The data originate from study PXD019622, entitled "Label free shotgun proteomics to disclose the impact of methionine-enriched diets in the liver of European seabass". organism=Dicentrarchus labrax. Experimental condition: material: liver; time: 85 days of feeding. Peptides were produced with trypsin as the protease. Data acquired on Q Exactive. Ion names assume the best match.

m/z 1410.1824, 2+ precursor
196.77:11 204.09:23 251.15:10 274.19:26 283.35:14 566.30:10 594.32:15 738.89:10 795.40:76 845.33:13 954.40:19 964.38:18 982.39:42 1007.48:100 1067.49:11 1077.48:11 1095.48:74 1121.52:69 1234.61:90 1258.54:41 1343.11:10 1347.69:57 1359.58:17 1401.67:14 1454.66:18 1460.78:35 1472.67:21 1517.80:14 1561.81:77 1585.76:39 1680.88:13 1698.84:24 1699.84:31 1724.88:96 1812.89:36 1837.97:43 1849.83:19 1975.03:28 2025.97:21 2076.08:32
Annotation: y2+ +VR at 274.19; y4+ +YE at 566.30; y6+ +QT at 795.40; y8+ +PD at 1007.48; y9+ +N at 1121.52; y10+ +L at 1234.61; y11+ +I at 1347.69; y12+ +L at 1460.78; y13+ +T at 1561.81; y14+ +Y at 1724.88; y15+ +L at 1837.97; y16+ +H at 1975.03; y17+ +T at 2076.08; b7+ at 845.33; b8+ +H at 982.39; b9+ +L at 1095.48; b10+ +Y at 1258.54; b11+ +T at 1359.58; b12+ +L at 1472.67; b13+ +I at 1585.76; b14+ +L at 1698.84; b15+ +N at 1812.89; b8-H2O+ at 964.38; b12-H2O+ at 1454.66; a8+ at 954.40; a9+ at 1067.49; p-NH3++ at 1401.67; int. HL at 251.15; b14+ M+1 at 1699.84
Assignment: C[+39.9949]KDDELTHLYTLILNPDQTYEVR
Assignment confidence: 70%
Neutral mass: 2818.350 Da